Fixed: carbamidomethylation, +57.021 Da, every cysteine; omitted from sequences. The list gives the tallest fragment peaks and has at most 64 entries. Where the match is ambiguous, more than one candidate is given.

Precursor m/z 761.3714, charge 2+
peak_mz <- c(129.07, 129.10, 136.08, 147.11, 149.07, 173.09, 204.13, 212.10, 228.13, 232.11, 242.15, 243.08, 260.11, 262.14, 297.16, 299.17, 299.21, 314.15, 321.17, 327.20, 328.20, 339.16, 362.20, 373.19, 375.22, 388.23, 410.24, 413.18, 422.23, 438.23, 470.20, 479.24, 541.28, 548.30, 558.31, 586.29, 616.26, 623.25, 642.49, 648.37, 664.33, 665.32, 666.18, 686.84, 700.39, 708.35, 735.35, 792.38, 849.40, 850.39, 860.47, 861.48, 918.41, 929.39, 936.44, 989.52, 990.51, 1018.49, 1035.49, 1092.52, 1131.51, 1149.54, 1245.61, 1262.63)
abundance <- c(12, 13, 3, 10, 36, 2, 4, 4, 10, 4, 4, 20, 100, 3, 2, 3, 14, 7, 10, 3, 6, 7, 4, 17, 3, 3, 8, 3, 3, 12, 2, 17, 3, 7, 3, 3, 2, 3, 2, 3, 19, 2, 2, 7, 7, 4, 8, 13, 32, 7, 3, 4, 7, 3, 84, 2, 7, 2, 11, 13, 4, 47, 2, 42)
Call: MQLGGVSGGAGQGTSSK, high, 99%
Chemical formula: C60H104N20O24S | Monoisotopic mass: 1520.7253 Da | Precursor error: +1.9 ppm | Bonds covered: 13 of 16 | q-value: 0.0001 | From protein: Perforin-like protein PLP1 (TGGT1_204130, S7UUF6) | Location: 713-729 | Observed mass: 1520.728 Da
Interpreted peaks: 129.07 = internal GA; 129.10 = y1-H2O; 147.11 = y1; 228.13 = internal LGG; 232.11 = a2; 242.15 = internal QL; 243.08 = b2-NH3; 260.11 = b2; 299.17 = internal QLG; 321.17 = y3; 327.20 = internal LGGV; 373.19 = b3; 413.18 = b4-NH3; 422.23 = y4; 470.20 = b5-NH3; 479.24 = y5; 558.31 = a6; 586.29 = b6; 664.33 = y7; 686.84 = y16-H2O++; 735.35 = y8; 792.38 = y9; 849.40 = y10; 918.41 = y11-H2O; 936.44 = y11; 1018.49 = y12-NH3; 1035.49 = y12; 1092.52 = y13; 1149.54 = y14; 1245.61 = y15-NH3; 1262.63 = y15

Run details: Sample organism: Toxoplasma gondii GT1. Toxoplasma gondii tachyzoites with the rhoptry kinase RON13 knocked down were compared with parental parasites. RON4 was immunoprecipitated and analysed by mass spectrometry to study the RON complex. The study aims to show how RON13 affects phosphorylation and invasion. RON4 immunoprecipitate run into SDS-PAGE gel, in-gel trypsin digestion, nanoLC (Easy nLC 1000, C18) on Q Exactive Plus Orbitrap. Peptides were generated by digestion with trypsin. Instrument | Q Exactive Plus.